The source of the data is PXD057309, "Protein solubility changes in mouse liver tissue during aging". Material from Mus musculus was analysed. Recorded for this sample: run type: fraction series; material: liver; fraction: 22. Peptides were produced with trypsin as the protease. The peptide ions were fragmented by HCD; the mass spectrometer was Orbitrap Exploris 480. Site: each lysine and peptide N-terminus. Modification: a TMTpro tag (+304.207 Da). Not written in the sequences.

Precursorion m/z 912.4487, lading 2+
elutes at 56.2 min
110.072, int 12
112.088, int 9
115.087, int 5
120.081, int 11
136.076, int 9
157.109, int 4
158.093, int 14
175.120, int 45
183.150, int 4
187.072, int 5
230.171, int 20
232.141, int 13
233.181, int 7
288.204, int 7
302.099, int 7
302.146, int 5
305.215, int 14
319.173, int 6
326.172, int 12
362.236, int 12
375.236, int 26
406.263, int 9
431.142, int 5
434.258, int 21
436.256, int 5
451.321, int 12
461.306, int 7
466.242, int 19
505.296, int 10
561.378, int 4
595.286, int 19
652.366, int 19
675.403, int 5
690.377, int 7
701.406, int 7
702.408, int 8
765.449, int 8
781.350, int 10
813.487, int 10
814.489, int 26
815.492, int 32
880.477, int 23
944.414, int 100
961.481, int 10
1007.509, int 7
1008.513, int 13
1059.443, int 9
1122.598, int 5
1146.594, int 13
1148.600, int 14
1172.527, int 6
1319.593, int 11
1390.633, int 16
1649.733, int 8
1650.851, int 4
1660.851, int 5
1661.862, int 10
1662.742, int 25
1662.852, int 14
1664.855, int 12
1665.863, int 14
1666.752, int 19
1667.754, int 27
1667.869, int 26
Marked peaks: y(1) +R = 175.12; y(2) +G = 232.14; y(3) +S = 319.17; y(4) +F = 466.24; y(5) +E = 595.29; y(7) +GE = 781.35; y(8) +Y = 944.41; y(9) +D = 1059.44; y(10) +I = 1172.53; y(11) +F = 1319.59; y(12) +A = 1390.63; b(1) +E = 434.26; b(2) +A = 505.30; b(3) +F = 652.37; b(4) +I = 765.45; b(5) +D = 880.48; y(1)-18 = 157.11; y(1)-17 = 158.09; y(3)-17 = 302.15; a(1) = 406.26; int GE = 187.07; imm. R-17 = 112.09; imm. F = 120.08; imm. Y = 136.08; intact tag = 305.22
Peptide candidates: {"EAFIDYGEEFSGR": "very high, 99%"}
Modified residues: only the fixed ones
Molecular formula: C76[13C]7H119N17[15N]2O27
Monoisotopic mass: 1822.8698 Da
Share of listed intensity explained: 47%
Cleavages seen: 11 of 12
Measured neutral mass: 1822.883 Da